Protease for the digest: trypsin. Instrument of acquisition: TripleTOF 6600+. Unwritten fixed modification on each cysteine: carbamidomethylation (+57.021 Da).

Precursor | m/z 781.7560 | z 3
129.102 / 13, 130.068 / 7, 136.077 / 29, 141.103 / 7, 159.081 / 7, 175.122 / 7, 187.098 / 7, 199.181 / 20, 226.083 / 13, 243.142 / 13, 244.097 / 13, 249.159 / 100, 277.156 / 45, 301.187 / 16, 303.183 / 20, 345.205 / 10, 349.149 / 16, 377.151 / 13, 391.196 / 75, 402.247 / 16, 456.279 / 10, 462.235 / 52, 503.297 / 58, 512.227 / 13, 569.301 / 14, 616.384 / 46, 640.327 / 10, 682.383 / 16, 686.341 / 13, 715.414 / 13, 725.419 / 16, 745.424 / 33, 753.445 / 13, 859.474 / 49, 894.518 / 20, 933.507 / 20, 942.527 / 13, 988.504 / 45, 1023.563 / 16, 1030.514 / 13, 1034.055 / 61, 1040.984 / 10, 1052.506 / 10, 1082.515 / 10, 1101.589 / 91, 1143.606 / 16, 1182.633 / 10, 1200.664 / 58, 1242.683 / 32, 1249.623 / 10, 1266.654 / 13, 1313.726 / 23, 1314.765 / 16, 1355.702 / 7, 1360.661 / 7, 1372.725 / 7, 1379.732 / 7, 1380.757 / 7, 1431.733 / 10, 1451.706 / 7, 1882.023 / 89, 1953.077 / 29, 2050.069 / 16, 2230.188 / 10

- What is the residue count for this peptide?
  It has 20 residues.

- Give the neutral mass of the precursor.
  Mass (neutral) 2342.246 Da, computed as (m/z − 1.00728) × 3.

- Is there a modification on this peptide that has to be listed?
  No reportable modification.

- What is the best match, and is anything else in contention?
    LYNAPDLDKLVLENELTVQR (confidence 99%)

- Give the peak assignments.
  Imm-Y	136.077
y1	175.122
y4-H2O(2+)	243.142
a2	249.159
b2	277.156
y2	303.183
b3	391.196
y3	402.247
b4	462.235
y4	503.297
y5	616.384
internal-PDLDKL	682.383
y6	745.424
y7	859.474
y8	988.504
b9	1030.514
y18(2+)	1034.055
y9	1101.589
b10	1143.606
y10-H2O	1182.633
y10	1200.664
b11	1242.683
y11	1313.726
y16	1882.023
y17	1953.077
y18-NH3	2050.069
y19	2230.188